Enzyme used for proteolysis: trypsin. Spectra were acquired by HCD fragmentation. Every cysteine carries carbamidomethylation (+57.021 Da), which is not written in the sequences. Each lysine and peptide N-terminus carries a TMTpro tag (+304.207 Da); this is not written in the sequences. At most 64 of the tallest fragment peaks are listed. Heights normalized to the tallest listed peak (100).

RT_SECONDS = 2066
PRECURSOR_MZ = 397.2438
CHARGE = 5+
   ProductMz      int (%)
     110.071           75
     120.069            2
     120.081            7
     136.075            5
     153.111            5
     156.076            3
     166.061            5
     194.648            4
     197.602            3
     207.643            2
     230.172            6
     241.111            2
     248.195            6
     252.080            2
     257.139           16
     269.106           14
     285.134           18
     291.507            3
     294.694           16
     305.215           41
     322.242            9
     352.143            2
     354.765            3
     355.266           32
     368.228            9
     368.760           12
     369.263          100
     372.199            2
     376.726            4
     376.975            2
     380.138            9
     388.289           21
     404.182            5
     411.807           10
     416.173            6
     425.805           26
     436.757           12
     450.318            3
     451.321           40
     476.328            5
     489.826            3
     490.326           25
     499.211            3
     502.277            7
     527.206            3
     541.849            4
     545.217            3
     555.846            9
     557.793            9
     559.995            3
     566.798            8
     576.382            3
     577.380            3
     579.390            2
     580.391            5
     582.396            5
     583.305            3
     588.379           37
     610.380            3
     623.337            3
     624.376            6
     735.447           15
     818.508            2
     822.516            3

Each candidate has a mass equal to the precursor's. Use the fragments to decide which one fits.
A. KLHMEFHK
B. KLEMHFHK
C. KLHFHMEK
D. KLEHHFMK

Candidate B: KLEMHFHK. Per candidate, the matched b and y ions number 10 for A, 15 for B, 5 for C and 7 for D.

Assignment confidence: secure, 99%
Labelled peaks:
ion	m/z
y1	451.321
y2	588.379
y2++	294.694
y3	735.447
y3++	368.228
y4++	436.757
y4+++	291.507
y5++	502.277
y6++	566.798
y7++	623.337
b1++	369.263
b2++	425.805
b3++	490.326
b4++	555.846
b5++	624.376
y6-H2O++	557.793
int(MH-CO)	241.111
int(HF-CO)	257.139
int(MH)	269.106
int(HF)	285.134
int(MHF)	416.173
int(EMHF)	545.217
imm. H	110.071
imm. F	120.081
intact tag	305.215